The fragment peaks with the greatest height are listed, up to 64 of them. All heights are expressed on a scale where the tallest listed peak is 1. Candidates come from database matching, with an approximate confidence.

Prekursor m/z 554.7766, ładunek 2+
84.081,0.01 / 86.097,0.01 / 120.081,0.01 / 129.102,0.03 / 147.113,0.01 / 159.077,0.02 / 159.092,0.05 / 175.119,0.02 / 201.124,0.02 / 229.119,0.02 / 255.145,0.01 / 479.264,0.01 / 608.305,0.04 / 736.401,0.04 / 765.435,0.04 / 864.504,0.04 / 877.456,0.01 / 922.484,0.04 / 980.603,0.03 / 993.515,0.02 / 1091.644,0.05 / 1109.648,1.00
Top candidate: DAWKEGQFK (very strong, 99%)
Chemical formula: C51H73N13O15
Theoretical neutral mass: 1107.5349 Da
Precursor error: +3.4 ppm
Share of listed intensity explained: 18%
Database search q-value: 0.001
Species: Homo sapiens
Precursor neutral mass: 1107.539 Da
Marked peaks: 147.113 is y1+; 479.264 is y4+; 608.305 is y5+; 736.401 is y6+; 922.484 is y7+; 993.515 is y8+; 129.102 is y1-H2O+; 159.077 is a2+; 84.081 is imm. K-NH3; 120.081 is imm. F; 159.092 is imm. W

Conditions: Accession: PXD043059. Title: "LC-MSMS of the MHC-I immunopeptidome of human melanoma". Source organism: Homo sapiens. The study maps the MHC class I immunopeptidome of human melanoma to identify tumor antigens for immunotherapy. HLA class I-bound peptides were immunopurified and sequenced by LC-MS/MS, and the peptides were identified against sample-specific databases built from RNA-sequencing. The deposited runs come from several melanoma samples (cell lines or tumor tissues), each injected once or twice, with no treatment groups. Conditions of this sample: extract: MHC class I immunoprecipitated peptides. The samples were not digested with a protease. These spectra were measured on orbitrap.